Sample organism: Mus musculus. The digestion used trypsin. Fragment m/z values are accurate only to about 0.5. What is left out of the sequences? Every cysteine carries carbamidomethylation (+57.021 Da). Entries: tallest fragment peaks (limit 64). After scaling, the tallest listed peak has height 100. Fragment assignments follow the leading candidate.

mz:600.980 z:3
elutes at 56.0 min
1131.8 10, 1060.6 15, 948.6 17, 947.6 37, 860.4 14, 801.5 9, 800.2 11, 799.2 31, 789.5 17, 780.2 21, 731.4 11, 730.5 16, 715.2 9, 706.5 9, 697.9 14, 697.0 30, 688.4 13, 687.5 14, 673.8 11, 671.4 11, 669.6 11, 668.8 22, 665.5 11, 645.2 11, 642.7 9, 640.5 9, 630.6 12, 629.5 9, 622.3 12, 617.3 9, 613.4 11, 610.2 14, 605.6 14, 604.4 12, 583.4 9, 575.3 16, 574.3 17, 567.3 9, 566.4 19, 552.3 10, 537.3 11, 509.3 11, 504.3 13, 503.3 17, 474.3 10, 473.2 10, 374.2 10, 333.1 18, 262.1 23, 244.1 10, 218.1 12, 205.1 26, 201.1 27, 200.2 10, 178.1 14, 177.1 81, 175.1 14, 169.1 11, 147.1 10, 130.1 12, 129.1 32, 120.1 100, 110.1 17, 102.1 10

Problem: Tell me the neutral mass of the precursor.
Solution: (m/z − 1.00728) × 3 = 1799.918 Da.

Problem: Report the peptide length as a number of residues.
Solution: Length: 18 residues.

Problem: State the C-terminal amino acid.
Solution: Lysine, written K.

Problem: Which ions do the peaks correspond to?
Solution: 147.1 [y1]; 218.1 [y2]; 604.4 [y5]; 789.5 [y7]; 860.4 [y8]; 947.6 [y9]; 1060.6 [y10]; 1131.8 [y11]; 566.4 [y11++]; 697.0 [y14++]; 799.2 [y16++]; 205.1 [b2]; 262.1 [b3]; 129.1 [y1-H2O]; 200.2 [y2-H2O]; 201.1 [y2-NH3]; 244.1 [b3-H2O]; 177.1 [a2]; 120.1 [Imm-F]; 948.6 [y9 isotope]

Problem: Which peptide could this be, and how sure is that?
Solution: GFGFGGFAISAGKKEEAK (prob. 0.99)

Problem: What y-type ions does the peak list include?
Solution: y1, y2, y5, y7, y8, y9, y10, y11, y14 and y16.

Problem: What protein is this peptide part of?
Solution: ATP-dependent RNA helicase DDX42 (Ddx42, Q810A7), residues 13 to 30.

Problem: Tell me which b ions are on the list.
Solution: b2 and b3.